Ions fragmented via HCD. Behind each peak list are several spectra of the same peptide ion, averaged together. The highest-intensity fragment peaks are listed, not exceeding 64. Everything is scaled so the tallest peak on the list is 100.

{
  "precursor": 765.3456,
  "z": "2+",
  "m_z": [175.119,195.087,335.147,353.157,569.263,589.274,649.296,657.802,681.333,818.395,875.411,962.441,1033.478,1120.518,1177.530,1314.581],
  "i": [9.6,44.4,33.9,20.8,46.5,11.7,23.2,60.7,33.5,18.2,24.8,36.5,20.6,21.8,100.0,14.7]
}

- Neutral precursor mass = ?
  Multiplying (m/z − 1.00728) by 2 gives a neutral mass of 1528.677 Da.

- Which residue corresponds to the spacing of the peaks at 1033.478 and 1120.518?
  Difference 87.040, in line with serine (S) (residue mass 87.032).

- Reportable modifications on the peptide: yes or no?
  No, none to report.

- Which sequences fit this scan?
  1. SQHGSASGHFSSQGR (prob. 0.99)

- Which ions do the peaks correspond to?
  {"y1": 175.12, "y6": 681.33, "y7": 818.40, "y8": 875.41, "y9": 962.44, "y10": 1033.48, "y11": 1120.52, "y12": 1177.53, "y12^2": 589.27, "y13": 1314.58, "y13^2": 657.80, "b3": 353.16, "y13-NH3^2": 649.30, "b3-H2O": 335.15, "internal-HG": 195.09}

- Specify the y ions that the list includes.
  y1, y6, y7, y8, y9, y10, y11, y12 and y13.

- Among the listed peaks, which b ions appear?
  b3.

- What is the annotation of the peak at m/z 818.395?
  The ion observed at m/z 818.395 is y7. It represents the last 7 residues (HFSSQGR), charge 1+.